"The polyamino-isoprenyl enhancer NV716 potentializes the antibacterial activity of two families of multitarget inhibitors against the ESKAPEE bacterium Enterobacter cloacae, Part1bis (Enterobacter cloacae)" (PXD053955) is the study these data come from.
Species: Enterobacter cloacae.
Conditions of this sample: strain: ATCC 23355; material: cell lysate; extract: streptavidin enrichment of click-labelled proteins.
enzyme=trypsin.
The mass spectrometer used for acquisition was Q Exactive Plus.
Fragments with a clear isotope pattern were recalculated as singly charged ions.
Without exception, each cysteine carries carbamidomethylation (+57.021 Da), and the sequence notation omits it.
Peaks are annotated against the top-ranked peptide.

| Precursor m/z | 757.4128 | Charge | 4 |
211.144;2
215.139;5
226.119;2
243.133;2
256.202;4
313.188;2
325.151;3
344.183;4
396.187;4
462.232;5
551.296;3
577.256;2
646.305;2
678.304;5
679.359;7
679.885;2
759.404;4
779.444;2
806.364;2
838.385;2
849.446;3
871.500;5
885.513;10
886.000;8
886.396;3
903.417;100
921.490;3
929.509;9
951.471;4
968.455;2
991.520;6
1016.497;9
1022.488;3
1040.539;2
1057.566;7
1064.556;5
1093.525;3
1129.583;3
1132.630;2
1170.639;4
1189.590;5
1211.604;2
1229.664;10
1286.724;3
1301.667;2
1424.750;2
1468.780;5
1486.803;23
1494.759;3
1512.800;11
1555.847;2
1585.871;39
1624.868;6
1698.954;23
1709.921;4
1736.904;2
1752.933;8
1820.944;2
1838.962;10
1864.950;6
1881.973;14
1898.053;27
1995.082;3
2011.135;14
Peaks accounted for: 462.232: y4, 577.256: y5 +D, 678.304: y6 +T, 806.364: y7 +Q, 903.417: y8 +P, 1016.497: y9 +I, 1129.583: y10 +L, 1286.724: b12, 1486.803: b14 +AE, 1585.871: b15 +V, 1698.954: b16 +L, 1898.053: b18 +AQ, 2011.135: b19 +L, 886.396: y8-NH3, 1424.750: y13-NH3, 1468.780: b14-H2O, 211.144: internal IP, 226.119: internal QP, 313.188: internal AIQ
Ranking:
1. IKQPHVAIQGDVAEVLAQLIPQTDATDR (probable, 90%)
Modified residues: none
Formula: C132H220N38O43
Precursor mass error: +0.8 ppm
Bonds covered: 11 of 27
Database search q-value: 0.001
Protein match: Acetolactate synthase (ilvB, A0A7H8UBA7)
Organism: Enterobacter cloacae
Residues whose order the peaks leave open: I1-V12, A13-E14, A17-Q18, A25-R28